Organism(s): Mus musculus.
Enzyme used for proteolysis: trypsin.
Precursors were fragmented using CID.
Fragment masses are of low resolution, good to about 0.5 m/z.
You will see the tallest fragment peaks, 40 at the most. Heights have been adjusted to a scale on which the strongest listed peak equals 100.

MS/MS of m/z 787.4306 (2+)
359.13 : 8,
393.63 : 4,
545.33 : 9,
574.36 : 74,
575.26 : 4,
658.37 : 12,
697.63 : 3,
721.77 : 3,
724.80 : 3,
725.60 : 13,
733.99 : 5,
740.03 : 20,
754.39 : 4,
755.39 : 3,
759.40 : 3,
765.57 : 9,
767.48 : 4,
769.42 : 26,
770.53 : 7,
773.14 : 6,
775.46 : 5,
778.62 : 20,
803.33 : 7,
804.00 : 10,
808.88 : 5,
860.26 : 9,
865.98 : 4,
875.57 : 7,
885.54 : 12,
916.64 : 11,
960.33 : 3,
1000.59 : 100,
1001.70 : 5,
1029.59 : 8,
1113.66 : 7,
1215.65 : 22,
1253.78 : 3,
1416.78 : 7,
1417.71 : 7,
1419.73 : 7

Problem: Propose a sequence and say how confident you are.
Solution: (+229.16)-EWLQVDLGTQR
Match confidence: 99%

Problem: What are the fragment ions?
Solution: 574.36 [y5], 916.64 [y8], 1029.59 [y9], 1215.65 [y10], 359.13 [b1], 545.33 [b2], 658.37 [b3], 885.54 [b5], 1000.59 [b6], 1113.66 [b7], 769.42 [b4-NH3], 1253.78 [b9-H2O], 778.62 [parent-H2O 2+], 575.26 [y5 isotope], 1001.70 [b6 isotope]